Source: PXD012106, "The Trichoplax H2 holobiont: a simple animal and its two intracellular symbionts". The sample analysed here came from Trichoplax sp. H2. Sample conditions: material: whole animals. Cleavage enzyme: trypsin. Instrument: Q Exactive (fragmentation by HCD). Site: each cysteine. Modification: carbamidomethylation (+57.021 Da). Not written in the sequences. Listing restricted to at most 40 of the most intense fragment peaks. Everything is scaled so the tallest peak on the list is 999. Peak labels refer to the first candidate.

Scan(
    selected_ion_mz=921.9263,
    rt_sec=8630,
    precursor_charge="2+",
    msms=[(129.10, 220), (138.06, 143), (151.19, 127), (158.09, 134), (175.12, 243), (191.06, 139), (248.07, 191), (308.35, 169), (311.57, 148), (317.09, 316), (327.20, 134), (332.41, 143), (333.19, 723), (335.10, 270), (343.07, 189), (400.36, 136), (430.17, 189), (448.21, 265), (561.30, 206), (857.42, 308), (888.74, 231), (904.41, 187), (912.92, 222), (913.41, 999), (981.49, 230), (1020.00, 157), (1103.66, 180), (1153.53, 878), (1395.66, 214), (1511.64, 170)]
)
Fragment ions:
mz,ion
175.12,y1+ +R
333.19,y3+ +TG
448.21,y4+ +D
561.30,y5+ +L
981.49,y8+ +CFI
1153.53,y10+ +GD
248.07,b2+ +CS
335.10,b3+ +S
158.09,y1-NH3+
317.09,b3-H2O+
430.17,b4-H2O+
912.92,parent-H2O++
913.41,parent-NH3++
Peptide: CSSLNKGDCFILDTGR
Estimated confidence: almost certain
Formula: C75H123N23O27S2
Theoretical neutral mass: 1841.8400 Da
Precursor mass error: -1.1 ppm
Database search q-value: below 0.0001
From protein: HP domain-containing protein (TRIADDRAFT_54421, B3RRZ6)
Location: 178-193
Measured neutral mass: 1841.838 Da
Order not shown by the fragments: C1-S2, L4-K6, G7-D8, C9-I11, T14-G15